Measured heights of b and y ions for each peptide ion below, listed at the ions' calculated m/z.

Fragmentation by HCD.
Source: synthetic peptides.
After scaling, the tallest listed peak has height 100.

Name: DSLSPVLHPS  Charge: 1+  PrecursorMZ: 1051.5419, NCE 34
946.499 [4] b9
936.515 [7] y9
849.446 [100] b8
712.388 [36] b7
649.367 [32] y6
599.304 [50] b6
552.314 [3] y5
500.235 [25] b5
453.246 [15] y4
403.182 [51] b4
340.162 [74] y3
316.150 [14] b3
203.103 [45] y2

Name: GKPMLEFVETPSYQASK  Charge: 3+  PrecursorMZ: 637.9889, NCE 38
1031.523 [5] b9
1010.479 [10] y9
902.480 [11] b8
881.436 [18] y8
803.412 [24] b7
780.389 [100] y7
693.333 [5] y12^2+
683.336 [49] y6
656.344 [15] b6
596.304 [29] y5
527.301 [8] b5
433.241 [19] y4
414.217 [2] b4
390.698 [41] y7^2+
305.182 [27] y3
234.145 [21] y2
186.124 [34] b2
147.113 [12] y1

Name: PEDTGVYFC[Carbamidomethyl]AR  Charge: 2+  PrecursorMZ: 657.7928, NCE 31
1217.526 [51] y10
1088.483 [100] y9
973.456 [56] y8
872.408 [64] y7
815.387 [21] y6
762.330 [2] b7
716.318 [74] y5
599.267 [6] b6
553.255 [27] y4
500.199 [13] b5
443.177 [9] b4
406.187 [9] y3
342.130 [52] b3
246.156 [4] y2
227.103 [43] b2
175.119 [11] y1

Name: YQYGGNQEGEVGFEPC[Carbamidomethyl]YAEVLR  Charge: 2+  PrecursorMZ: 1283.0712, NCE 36
1754.805 [7] y15
1625.763 [19] y14
1568.741 [4] y13
1439.699 [21] y12
1340.630 [57] y11
1283.609 [13] y10
1136.541 [20] y9
1007.498 [100] y8
910.445 [5] y7
811.337 [2] b7
750.414 [11] y6
683.278 [2] b6
587.351 [13] y5
516.314 [9] y4
512.214 [2] b4
455.193 [4] b3
387.271 [18] y3
292.129 [37] b2
288.203 [10] y2
175.119 [26] y1

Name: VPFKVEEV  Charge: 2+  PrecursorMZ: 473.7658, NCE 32
847.456 [24] y7
829.445 [5] b7
750.403 [30] y6
700.403 [3] b6
603.335 [14] y5
472.292 [13] b4
424.232 [100] y7^2+
415.226 [10] b7^2+
376.171 [2] y3
247.129 [7] y2
197.128 [5] b2
118.086 [17] y1

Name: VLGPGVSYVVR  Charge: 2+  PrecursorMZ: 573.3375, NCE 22
1046.599 [2] y10
933.515 [47] y9
876.494 [12] y8
779.441 [4] y7
722.420 [4] y6
623.351 [23] y5
536.319 [3] y4
523.803 [14] y10^2+
523.324 [8] b6
467.261 [100] y9^2+
438.751 [41] y8^2+
424.255 [2] b5
373.256 [2] y3
270.181 [9] b3
213.160 [19] b2
175.119 [2] y1

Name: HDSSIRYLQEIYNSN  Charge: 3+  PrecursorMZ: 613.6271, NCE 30
1342.675 [3] b11
1229.591 [6] b10
972.490 [1] b8
853.910 [4] b14^2+
810.394 [15] b13^2+
753.373 [17] b12^2+
750.378 [8] y12^2+
671.841 [46] b11^2+
615.299 [100] b10^2+
550.778 [14] b9^2+
497.199 [3] y4
486.749 [4] b8^2+
334.136 [3] y3
253.093 [13] b2
220.093 [18] y2
133.061 [31] y1

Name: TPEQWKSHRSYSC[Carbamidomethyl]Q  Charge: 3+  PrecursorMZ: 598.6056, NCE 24
1024.427 [4] y8
846.881 [31] y13^2+
824.370 [100] b13^2+
800.336 [6] y6
798.355 [51] y12^2+
770.383 [9] b6
744.355 [30] b12^2+
733.833 [16] y11^2+
700.839 [18] b11^2+
669.804 [18] y10^2+
644.234 [3] y5
642.288 [4] b5
576.764 [7] y9^2+
575.791 [4] b9^2+
512.717 [6] y8^2+
497.741 [7] b8^2+
469.201 [4] y7^2+
456.209 [9] b4
394.139 [6] y3
328.150 [6] b3
307.107 [16] y2
199.108 [19] b2
147.076 [81] y1

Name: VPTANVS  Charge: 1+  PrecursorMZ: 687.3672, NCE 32
588.299 [35] y6
582.325 [48] b6
483.256 [100] b5
390.198 [4] y4
369.213 [21] b4
319.161 [1] y3
298.176 [22] b3
205.118 [5] y2
197.128 [17] b2

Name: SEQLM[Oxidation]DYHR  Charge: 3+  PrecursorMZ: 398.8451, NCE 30
850.388 [10] y6
737.304 [39] y5
590.268 [100] y4
554.248 [2] y8^2+
489.727 [2] y7^2+
475.241 [81] y3
458.225 [6] b4
425.697 [28] y6^2+
369.155 [35] y5^2+
345.140 [10] b3
312.178 [74] y2
295.638 [11] y4^2+
238.124 [31] y3^2+
217.082 [51] b2
175.119 [71] y1
156.593 [6] y2^2+